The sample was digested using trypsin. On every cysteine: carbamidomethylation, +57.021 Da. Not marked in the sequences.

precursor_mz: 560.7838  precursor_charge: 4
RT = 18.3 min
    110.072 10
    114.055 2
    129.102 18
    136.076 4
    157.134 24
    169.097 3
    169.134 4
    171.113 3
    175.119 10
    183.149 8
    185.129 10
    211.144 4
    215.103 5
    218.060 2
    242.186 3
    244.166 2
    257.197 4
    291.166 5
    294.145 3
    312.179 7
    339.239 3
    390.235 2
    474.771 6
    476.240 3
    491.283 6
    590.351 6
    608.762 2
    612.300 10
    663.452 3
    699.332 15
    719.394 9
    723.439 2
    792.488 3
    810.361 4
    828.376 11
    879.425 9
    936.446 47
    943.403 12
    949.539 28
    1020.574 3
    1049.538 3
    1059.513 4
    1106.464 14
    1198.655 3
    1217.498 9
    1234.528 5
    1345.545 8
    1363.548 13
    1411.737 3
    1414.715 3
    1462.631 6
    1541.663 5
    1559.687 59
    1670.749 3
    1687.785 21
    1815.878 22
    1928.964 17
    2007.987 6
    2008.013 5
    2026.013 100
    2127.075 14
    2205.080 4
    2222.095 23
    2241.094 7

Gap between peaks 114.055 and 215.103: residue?
Peak-to-peak difference 101.048; matches threonine (T), residue mass 101.048.

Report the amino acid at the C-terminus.
Arginine, i.e. R.

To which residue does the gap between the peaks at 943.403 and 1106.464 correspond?
The step is 163.061; tyrosine (Y) has residue mass 163.063 and matches it.

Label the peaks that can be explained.
175.12 y1+ +R, 312.18 y2+ +H, 612.30 y4+ +HY, 699.33 y5+ +S, 828.38 y6+ +E, 943.40 y7+ +D, 1106.46 y8+ +Y, 1234.53 y9+ +Q, 1462.63 y11+ +VE, 1559.69 y12+ +P, 1687.79 y13+ +K, 1815.88 y14+ +K, 2026.01 y16+ +PL, 2127.08 y17+ +T, 114.06 b1+ +(ac)-A, 215.10 b2+ +T, 810.36 y6-H2O+, 1217.50 y9-NH3+, 608.76 y9-H2O++, 1345.55 y10-H2O+, 1670.75 y13-NH3+, 2008.01 y16-H2O+, 294.15 b3-H2O+, 183.15 int(PL-CO), 211.14 int(PL), 242.19 int(LK), 257.20 int(KK), 339.24 int(PLK), 663.45 int(PLKKPV), 110.07 H immonium, 136.08 Y immonium

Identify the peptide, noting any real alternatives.
(ac)-ATPLKKPVEQYDESHYHR
Conf.: 0.99

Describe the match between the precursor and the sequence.
m/z (calc) = 560.7828; error = +1.7 ppm.

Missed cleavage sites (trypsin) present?
1 missed, following K5.

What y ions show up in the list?
y1, y2, y4, y5, y6, y7, y8, y9, y11, y12, y13, y14, y16 and y17.

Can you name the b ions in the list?
b1 and b2.